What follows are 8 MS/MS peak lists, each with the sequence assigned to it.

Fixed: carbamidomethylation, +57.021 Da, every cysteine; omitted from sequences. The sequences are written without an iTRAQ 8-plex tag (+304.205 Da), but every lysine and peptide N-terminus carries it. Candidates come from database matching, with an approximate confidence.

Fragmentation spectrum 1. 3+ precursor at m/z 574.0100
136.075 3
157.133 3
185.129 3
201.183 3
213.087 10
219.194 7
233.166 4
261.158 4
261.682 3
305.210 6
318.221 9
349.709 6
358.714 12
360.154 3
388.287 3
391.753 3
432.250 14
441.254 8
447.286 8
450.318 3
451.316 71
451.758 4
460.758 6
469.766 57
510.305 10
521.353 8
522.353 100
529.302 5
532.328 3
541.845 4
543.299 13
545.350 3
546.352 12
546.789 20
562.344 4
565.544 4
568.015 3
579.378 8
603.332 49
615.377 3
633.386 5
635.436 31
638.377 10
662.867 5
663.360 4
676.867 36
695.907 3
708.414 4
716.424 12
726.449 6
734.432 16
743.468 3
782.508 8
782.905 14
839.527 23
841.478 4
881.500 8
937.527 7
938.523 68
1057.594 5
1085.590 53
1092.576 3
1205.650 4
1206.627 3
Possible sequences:
* AAVSTFGFIAK [0.99]
Molecular formula: C67[13C]14H130N18[15N]2O20 | Error: -5.7 ppm | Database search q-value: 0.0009 | Source protein: Splicing factor 3B subunit 1 (PHATRDRAFT_16704, B7GDD7)
Peak identities: 451.316 is y1; 522.353 is y2; 261.682 is y2++; 635.436 is y3; 318.221 is y3++; 782.508 is y4; 391.753 is y4++; 839.527 is y5; 447.286 is b2; 546.352 is b3; 633.386 is b4; 734.432 is b5; 881.500 is b6; 938.523 is b7; 1085.590 is b8; 615.377 is b4-H2O; 716.424 is b5-H2O; 1057.594 is a8; 568.015 is precursor-H2O+++; 157.133 is int IA-CO; 185.129 is int IA; 233.166 is int FI-CO; 261.158 is int FI; 305.210 is whole tag

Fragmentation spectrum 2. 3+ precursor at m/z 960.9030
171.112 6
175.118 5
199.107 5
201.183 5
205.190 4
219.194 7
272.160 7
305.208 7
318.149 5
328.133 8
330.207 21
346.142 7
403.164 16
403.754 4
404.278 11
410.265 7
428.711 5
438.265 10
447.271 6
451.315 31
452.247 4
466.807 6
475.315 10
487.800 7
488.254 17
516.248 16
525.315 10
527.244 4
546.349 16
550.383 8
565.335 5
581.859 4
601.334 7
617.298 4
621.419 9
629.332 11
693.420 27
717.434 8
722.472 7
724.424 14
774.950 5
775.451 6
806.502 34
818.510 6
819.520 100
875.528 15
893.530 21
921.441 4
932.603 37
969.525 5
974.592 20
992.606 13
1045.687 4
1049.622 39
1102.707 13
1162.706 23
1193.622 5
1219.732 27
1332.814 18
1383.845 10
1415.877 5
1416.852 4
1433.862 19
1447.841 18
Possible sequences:
* VAAFISVGIGITPTM(+15.99)GILPTAVK [0.99]
Molecular formula: C119[13C]14H226N30[15N]2O35S | Error: -5.1 ppm | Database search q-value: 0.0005 | Source protein: nitric oxide dioxygenase (PTTT1_LOCUS38723, A0A8J9X546)
Peak identities: 451.315 is y1; 550.383 is y2; 621.419 is y3; 722.472 is y4; 819.520 is y5; 410.265 is y5++; 932.603 is y6; 466.807 is y6++; 1045.687 is y7; 1102.707 is y8; 1447.841 is y11; 724.424 is y11++; 774.950 is y12++; 404.278 is b1; 475.315 is b2; 546.349 is b3; 693.420 is b4; 806.502 is b5; 893.530 is b6; 992.606 is b7; 1049.622 is b8; 1162.706 is b9; 1219.732 is b10; 1332.814 is b11; 1433.862 is b12; 1383.845 is y11-CH4SO; 875.528 is b6-H2O; 974.592 is b7-H2O; 171.112 is int GI; 199.107 is int TP; 272.160 is int GIT; 318.149 is int M(+15.99)GI; 328.133 is int PTM(+15.99)-H2O; 346.142 is int PTM(+15.99); 403.164 is int PTM(+15.99)G; 516.248 is int PTM(+15.99)GI; 629.332 is int PTM(+15.99)GIL; 305.208 is whole tag; 775.451 is y12++ isotope

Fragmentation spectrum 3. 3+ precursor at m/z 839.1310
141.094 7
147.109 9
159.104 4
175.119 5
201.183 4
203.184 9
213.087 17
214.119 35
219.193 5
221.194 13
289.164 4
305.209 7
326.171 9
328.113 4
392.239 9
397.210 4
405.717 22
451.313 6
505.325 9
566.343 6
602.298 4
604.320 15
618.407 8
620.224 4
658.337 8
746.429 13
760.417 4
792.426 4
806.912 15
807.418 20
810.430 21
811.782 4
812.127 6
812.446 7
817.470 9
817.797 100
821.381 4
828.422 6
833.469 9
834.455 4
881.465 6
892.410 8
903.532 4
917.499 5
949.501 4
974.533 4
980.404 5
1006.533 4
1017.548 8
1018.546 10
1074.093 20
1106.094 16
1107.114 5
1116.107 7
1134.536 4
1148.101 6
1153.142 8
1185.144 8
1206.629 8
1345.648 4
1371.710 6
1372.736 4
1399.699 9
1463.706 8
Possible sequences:
* SIISQVTGGKNAM(+15.99)PAFGGR [0.90]
Molecular formula: C95[13C]14H183N31[15N]2O32S | Error: -5.0 ppm | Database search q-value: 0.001 | Source protein: Cytochrome c-553 (pet J, Q8GTB5)
Peak identities: 175.119 is y1; 289.164 is y3; 604.320 is y6; 792.426 is y13++; 949.501 is y16++; 392.239 is b1; 505.325 is b2; 618.407 is b3; 760.417 is y13-CH4SO++; 917.499 is y16-CH4SO++; 817.797 is precursor-CH4SO+++; 833.469 is precursor-NH3+++

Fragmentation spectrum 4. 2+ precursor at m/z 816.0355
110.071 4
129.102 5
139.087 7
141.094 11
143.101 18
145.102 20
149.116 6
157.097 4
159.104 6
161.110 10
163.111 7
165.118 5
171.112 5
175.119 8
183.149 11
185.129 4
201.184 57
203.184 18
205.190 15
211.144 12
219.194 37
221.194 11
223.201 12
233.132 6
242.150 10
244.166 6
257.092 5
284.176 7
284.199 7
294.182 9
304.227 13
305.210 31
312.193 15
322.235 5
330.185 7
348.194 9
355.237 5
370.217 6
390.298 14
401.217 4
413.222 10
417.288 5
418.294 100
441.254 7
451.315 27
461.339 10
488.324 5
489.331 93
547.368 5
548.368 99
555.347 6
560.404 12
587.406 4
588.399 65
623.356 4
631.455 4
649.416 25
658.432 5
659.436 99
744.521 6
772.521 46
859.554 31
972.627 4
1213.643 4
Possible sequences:
* LAVALPITPK [0.99]
Molecular formula: C63[13C]14H135N17[15N]2O18 | Error: -4.8 ppm | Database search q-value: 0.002 | Source protein: DUF1279 domain-containing protein (PTTT1_LOCUS33215, A0A8J9T9H1)
Peak identities: 451.315 is y1; 548.368 is y2; 649.416 is y3; 859.554 is y5; 972.627 is y6; 418.294 is b1; 489.331 is b2; 588.399 is b3; 659.436 is b4; 772.521 is b5; 390.298 is a1; 461.339 is a2; 560.404 is a3; 744.521 is a5; 171.112 is int AV; 183.149 is int LP-CO; 185.129 is int AL; 211.144 is int LP; 242.150 is int AVA; 305.210 is whole tag

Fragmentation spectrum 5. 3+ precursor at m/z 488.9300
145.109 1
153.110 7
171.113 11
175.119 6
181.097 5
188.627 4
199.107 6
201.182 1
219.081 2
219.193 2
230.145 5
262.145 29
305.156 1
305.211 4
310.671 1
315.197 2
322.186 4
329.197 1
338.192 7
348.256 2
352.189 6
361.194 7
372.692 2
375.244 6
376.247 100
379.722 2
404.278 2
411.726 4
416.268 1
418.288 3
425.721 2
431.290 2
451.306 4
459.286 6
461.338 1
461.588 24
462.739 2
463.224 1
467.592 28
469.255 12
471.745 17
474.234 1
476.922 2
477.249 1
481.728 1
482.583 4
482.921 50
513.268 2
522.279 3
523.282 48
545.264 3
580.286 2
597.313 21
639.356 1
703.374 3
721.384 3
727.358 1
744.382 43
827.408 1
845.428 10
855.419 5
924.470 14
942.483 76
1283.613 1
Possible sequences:
* AM(+15.99)PTFQFFR [0.90]
Molecular formula: C62[13C]7H101N16[15N]O16S | Error: +9.8 ppm | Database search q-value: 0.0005 | Source protein: Thioredoxin (Trx-h1, B7G0C9)
Peak identities: 175.119 is y1; 322.186 is y2; 469.255 is y3; 597.313 is y4; 744.382 is y5; 372.692 is y5++; 845.428 is y6; 942.483 is y7; 471.745 is y7++; 545.264 is y8++; 376.247 is b1; 523.282 is b2; 721.384 is b4; 305.156 is y2-NH3; 580.286 is y4-NH3; 727.358 is y5-NH3; 827.408 is y6-H2O; 924.470 is y7-H2O; 462.739 is y7-H2O++; 463.224 is y7-NH3++; 459.286 is b2-CH4SO; 703.374 is b4-H2O; 348.256 is a1; 467.592 is precursor-CH4SO+++; 482.921 is precursor-H2O+++; 171.113 is int PT-CO; 181.097 is int PT-H2O; 199.107 is int PT; 474.234 is int PTFQ; 305.211 is whole tag

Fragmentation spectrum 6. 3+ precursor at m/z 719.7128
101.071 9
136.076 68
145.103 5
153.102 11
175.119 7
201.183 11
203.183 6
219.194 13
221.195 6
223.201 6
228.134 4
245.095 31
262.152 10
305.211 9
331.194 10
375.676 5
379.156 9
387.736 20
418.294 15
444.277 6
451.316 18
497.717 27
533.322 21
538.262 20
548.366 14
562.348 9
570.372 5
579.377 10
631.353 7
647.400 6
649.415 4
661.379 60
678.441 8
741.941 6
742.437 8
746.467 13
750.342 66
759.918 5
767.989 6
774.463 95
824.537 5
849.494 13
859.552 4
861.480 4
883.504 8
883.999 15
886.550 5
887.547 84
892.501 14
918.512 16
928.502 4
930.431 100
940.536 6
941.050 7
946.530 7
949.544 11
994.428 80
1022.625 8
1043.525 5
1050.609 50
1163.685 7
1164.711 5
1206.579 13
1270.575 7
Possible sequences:
* LDQLIYIPM(+15.99)PDFESR [0.99]
Molecular formula: C91[13C]7H153N22[15N]O29S | Error: +1.6 ppm | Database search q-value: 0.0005 | Source protein: Cell division cycle protein 48 (hCdc48, B5Y3R0)
Peak identities: 175.119 is y1; 262.152 is y2; 538.262 is y4; 750.342 is y6; 375.676 is y6++; 994.428 is y8; 497.717 is y8++; 1270.575 is y10; 418.294 is b1; 533.322 is b2; 661.379 is b3; 774.463 is b4; 887.547 is b5; 1050.609 is b6; 1163.685 is b7; 930.431 is y8-CH4SO; 1206.579 is y10-CH4SO; 746.467 is a4; 859.552 is a5; 245.095 is int PM(+15.99); 101.071 is immonium Q; 136.076 is immonium Y; 305.211 is whole tag

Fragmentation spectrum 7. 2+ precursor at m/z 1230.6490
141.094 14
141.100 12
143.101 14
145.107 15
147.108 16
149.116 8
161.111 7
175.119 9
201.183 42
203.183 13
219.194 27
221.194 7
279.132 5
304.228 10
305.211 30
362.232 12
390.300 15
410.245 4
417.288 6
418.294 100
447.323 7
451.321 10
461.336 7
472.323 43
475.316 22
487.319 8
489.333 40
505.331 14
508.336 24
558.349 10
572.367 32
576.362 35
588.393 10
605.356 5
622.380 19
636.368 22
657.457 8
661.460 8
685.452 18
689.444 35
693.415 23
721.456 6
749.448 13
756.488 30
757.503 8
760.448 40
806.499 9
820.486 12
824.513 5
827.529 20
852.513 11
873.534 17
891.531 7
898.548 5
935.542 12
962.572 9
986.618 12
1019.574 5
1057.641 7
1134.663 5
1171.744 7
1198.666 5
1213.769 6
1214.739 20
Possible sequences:
* LAM(+15.99)LAAAGCM(+15.99)AQELANGK [0.99]
Molecular formula: C89[13C]14H178N28[15N]2O32S3 | Error: +1.6 ppm | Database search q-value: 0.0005 | Source protein: Protein fucoxanthin chlorophyll a/c protein (Lhcx2, B7FR60)
Peak identities: 451.321 is y1; 508.336 is y2; 622.380 is y3; 693.415 is y4; 806.499 is y5; 935.542 is y6; 418.294 is b1; 489.333 is b2; 636.368 is b3; 749.448 is b4; 820.486 is b5; 891.531 is b6; 962.572 is b7; 1019.574 is b8; 605.356 is y3-NH3; 572.367 is b3-CH4SO; 685.452 is b4-CH4SO; 756.488 is b5-CH4SO; 827.529 is b6-CH4SO; 390.300 is a1; 461.336 is a2; 721.456 is a4; 305.211 is whole tag

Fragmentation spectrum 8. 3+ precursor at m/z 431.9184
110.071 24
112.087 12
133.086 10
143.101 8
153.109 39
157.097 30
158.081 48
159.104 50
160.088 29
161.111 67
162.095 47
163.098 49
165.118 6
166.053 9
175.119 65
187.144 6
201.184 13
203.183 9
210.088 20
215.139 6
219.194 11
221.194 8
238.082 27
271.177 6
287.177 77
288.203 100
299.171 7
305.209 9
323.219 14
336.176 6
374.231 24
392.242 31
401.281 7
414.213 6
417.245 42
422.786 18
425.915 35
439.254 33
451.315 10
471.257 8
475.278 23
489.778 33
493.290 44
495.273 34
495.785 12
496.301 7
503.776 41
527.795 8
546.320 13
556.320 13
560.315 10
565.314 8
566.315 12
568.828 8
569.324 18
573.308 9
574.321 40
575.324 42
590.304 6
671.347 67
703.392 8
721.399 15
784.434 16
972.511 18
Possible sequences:
* STIDRELR [0.99]
Molecular formula: C47[13C]7H96N17[15N]O18 | Error: -1.7 ppm | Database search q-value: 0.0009 | Source protein: Uncharacterized protein (PHATR_44192, B5Y5M8)
Peak identities: 175.119 is y1; 288.203 is y2; 417.245 is y3; 287.177 is y4++; 392.242 is b1; 493.290 is b2; 721.399 is b4; 439.254 is b5++; 503.776 is b6++; 560.315 is b7++; 271.177 is y2-NH3; 556.320 is y4-NH3; 671.347 is y5-NH3; 336.176 is y5-NH3++; 784.434 is y6-NH3; 475.278 is b2-H2O; 703.392 is b4-H2O; 425.915 is precursor-H2O+++; 187.144 is int TI-CO; 215.139 is int TI; 112.087 is immonium R-NH3; 305.209 is whole tag

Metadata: The material is from Phaeodactylum tricornutum. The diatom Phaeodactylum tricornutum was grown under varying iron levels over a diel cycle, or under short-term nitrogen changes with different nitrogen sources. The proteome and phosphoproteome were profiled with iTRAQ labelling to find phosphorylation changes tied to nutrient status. The digest was prepared with trypsin. Recorded on LTQ Orbitrap Velos.